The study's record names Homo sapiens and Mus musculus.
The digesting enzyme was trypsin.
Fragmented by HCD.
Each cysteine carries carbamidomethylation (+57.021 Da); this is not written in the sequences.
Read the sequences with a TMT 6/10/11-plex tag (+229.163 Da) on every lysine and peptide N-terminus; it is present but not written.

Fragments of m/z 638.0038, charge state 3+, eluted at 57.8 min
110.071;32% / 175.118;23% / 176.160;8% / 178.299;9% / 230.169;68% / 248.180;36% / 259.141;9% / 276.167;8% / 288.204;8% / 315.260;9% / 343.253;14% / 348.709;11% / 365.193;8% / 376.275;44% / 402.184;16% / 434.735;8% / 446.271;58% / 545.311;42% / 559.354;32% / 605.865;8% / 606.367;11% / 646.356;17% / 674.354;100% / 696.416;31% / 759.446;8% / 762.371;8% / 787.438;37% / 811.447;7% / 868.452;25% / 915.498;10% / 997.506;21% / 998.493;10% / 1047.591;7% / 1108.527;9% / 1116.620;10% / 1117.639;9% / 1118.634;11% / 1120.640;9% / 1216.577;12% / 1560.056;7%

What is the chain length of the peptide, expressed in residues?
It has 15 residues.

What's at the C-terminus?
Arginine, written R.

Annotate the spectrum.
| m/z | ion |
|---|---|
| 175.118 | y1 +R |
| 276.167 | y2 +T |
| 446.271 | y4 +GL |
| 559.354 | y5 +I |
| 696.416 | y6 +H |
| 348.709 | y6^2+ |
| 811.447 | y7 +D |
| 868.452 | y8 +G |
| 434.735 | y8^2+ |
| 997.506 | y9 +E |
| 545.311 | b3 +SLD |
| 674.354 | b4 +E |
| 787.438 | b5 +L |
| 915.498 | b6 +Q |
| 1216.577 | b9 +EGD |
| 762.371 | b12^2+ +HIG |
| 259.141 | y2-17 |
| 1108.527 | y10-17 |
| 646.356 | a4 |
| 759.446 | a5 |
| 110.071 | Imm-H |
| 230.169 | intact tag |

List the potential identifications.
  SLDELQEGDHIGLTR, probability 98%

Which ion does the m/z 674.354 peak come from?
For m/z 674.354, the assignment is b4: the first 4 residues (SLDE), charge 1+.

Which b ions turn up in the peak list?
b3, b4, b5, b6, b9 and b12.